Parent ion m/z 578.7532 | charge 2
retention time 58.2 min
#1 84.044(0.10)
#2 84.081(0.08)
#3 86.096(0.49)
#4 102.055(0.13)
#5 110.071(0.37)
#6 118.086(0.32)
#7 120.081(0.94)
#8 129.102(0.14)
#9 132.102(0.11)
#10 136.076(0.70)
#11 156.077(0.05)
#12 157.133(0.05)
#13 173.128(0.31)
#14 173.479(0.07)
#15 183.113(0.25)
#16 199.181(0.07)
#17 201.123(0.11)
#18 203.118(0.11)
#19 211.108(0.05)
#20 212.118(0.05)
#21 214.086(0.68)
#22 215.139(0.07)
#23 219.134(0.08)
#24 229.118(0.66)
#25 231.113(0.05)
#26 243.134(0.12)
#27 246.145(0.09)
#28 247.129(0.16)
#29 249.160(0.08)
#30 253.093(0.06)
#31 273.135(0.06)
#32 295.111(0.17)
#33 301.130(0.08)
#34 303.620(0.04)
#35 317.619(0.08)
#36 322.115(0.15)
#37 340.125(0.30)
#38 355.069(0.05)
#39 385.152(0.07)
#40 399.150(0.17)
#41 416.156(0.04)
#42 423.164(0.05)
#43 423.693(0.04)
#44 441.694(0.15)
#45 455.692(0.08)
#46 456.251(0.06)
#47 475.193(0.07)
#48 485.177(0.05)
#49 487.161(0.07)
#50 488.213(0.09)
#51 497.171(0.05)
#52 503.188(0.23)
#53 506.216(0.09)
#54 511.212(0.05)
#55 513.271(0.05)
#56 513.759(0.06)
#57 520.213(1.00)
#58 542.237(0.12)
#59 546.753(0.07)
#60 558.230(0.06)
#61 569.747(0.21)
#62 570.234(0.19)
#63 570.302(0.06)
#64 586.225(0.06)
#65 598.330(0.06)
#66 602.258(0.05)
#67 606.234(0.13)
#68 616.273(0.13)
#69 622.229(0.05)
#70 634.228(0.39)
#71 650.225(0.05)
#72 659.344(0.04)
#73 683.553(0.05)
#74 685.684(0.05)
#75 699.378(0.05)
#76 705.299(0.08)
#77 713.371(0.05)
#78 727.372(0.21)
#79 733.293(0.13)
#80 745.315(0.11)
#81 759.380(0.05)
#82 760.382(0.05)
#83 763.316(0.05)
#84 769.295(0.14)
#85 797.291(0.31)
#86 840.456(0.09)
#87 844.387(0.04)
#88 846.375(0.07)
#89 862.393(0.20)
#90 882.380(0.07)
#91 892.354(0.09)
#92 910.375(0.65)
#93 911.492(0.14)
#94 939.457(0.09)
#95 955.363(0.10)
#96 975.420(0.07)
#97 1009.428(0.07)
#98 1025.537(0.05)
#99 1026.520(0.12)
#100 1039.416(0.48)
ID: FM[+15.9949]SDHYLEV
How sure: 99%
Molecular formula: C52H73N11O17S | Error: +1.0 ppm | Backbone bonds with an ion: 7 of 8 | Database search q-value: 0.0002 | From protein: Kelch repeat and BTB domain-containing protein 11 (KBTBD11, O94819) | Protein positions: 258-266 | Measured neutral mass: 1155.492 Da
Explained peaks: {"84.04": "immonium E-H2O", "86.10": "immonium L/I", "102.06": "immonium E", "110.07": "immonium H", "118.09": "y1+", "120.08": "immonium F", "136.08": "immonium Y", "215.14": "internal-LE-CO", "229.12": "y2-H2O+", "231.11": "b2-CH4SO+", "243.13": "internal-LE", "247.13": "y2+", "253.09": "internal-DH", "273.14": "internal-HY-CO", "295.11": "b2+", "301.13": "internal-HY", "317.62": "b5++", "322.12": "internal-SDH-H2O", "340.13": "internal-SDH", "399.15": "b6++", "416.16": "internal-DHY", "455.69": "b7++", "487.16": "internal-M[+15.9949]SDH", "497.17": "b4+", "503.19": "internal-SDHY", "511.21": "b8-H2O++", "520.21": "b8++", "546.75": "parent-CH4SO++", "569.75": "parent-H2O++", "570.23": "parent-NH3++", "606.23": "a5+", "634.23": "b5+", "733.29": "b6-CH4SO+", "769.30": "a6+", "797.29": "b6+", "844.39": "y7-H2O+", "846.38": "b7-CH4SO+", "862.39": "y7+", "882.38": "a7+", "910.38": "b7+", "975.42": "b8-CH4SO+", "1009.43": "y8+", "1039.42": "b8+"}

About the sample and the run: Sample: Homo sapiens. The sample: run type: fraction series; strain: SK-N-MC expressing HLA-A*02:01; material: cells; health: Ewing sarcoma; treatment: interferon gamma; dose: 100 IU/mL; time: 24 h; extract: HLA class I peptides (bb7.2 immunoprecipitation); fraction: 9. Which protease was used? None; the peptides were measured undigested. Fragment spectra were generated by HCD and measured on Orbitrap Fusion.